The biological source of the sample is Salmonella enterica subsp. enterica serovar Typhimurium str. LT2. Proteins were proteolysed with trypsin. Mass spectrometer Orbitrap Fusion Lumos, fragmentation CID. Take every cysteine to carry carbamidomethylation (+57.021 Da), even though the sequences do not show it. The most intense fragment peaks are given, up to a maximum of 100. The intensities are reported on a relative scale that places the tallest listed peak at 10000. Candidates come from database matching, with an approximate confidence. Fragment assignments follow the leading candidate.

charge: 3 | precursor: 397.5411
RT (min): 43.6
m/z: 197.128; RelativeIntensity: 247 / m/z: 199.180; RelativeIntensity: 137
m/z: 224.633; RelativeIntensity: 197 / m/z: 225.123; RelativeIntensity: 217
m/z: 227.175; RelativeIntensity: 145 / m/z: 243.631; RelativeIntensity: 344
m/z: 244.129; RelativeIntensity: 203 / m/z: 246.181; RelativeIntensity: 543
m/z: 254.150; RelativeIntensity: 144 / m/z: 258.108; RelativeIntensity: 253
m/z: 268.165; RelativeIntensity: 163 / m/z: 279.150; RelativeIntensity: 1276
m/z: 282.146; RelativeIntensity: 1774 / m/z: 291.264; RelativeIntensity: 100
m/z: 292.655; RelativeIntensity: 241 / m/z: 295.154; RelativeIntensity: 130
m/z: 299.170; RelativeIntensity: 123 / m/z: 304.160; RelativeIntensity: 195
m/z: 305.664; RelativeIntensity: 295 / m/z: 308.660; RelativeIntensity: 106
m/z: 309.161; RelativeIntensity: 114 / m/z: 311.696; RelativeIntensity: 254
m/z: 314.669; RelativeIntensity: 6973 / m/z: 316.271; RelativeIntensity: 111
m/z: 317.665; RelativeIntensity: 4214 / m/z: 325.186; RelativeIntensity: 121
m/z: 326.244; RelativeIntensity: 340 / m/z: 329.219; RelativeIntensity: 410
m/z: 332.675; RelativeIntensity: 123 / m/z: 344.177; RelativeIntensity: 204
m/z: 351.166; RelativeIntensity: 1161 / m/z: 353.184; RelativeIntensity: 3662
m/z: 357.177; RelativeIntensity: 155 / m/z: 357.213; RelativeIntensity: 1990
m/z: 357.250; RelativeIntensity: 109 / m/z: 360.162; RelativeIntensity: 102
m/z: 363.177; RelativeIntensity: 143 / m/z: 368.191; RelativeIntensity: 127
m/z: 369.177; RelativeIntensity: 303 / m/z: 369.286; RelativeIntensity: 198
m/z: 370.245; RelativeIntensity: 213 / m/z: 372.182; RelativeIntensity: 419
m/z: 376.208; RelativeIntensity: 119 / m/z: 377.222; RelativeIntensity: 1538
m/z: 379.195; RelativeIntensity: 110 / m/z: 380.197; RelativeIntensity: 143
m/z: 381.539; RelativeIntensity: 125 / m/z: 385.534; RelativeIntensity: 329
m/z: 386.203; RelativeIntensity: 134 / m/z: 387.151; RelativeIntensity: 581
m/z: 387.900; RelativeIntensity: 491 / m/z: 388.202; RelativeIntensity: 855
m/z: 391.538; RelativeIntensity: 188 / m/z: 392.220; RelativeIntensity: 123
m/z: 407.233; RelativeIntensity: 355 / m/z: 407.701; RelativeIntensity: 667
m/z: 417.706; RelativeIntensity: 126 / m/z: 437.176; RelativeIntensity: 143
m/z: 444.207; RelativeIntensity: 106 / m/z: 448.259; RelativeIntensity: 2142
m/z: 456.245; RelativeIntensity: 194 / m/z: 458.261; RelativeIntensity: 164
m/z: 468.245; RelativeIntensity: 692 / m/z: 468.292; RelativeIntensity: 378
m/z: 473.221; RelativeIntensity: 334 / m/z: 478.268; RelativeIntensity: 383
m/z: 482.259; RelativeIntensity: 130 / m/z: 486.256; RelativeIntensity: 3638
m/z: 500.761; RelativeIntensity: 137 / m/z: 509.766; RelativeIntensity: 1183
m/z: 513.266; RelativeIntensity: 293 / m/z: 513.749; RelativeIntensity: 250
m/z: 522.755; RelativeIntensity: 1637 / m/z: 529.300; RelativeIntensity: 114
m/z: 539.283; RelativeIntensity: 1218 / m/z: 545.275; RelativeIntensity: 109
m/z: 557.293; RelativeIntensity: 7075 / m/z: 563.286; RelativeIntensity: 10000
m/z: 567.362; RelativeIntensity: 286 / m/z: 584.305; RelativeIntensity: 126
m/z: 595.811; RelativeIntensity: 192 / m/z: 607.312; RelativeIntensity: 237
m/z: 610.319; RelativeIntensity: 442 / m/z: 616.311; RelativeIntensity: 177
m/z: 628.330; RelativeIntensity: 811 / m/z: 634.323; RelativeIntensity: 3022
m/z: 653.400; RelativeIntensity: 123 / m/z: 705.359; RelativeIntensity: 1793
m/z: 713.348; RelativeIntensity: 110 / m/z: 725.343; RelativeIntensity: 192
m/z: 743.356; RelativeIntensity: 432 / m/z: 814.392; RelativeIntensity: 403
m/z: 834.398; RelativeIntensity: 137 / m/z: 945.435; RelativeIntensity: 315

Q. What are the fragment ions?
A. 224.633 -> y4 2+; 244.129 -> b3; 246.181 -> y2; 258.108 -> int AAD; 282.146 -> y5 2+; 308.660 -> y6-H2O 2+; 317.665 -> y6 2+; 329.219 -> a4; 344.177 -> y7-H2O 2+; 353.184 -> y7 2+; 357.213 -> b4; 377.222 -> y3; 387.151 -> int EAAD; 391.538 -> p-H2O 3+; 417.706 -> y8 2+; 448.259 -> y4; 458.261 -> a5; 468.245 -> b5-H2O; 486.256 -> b5; 500.761 -> y10-H2O 2+; 509.766 -> y10 2+; 529.300 -> a6; 539.283 -> b6-H2O; 557.293 -> b6; 563.286 -> y5; 595.811 -> p 2+; 610.319 -> b7-H2O; 616.311 -> y6-H2O; 628.330 -> b7; 634.323 -> y6; 705.359 -> y7; 725.343 -> b8-H2O; 743.356 -> b8; 814.392 -> b9; 834.398 -> y8; 945.435 -> b10

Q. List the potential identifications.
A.
#1 TAAIEAADAMVK (prob. 0.99)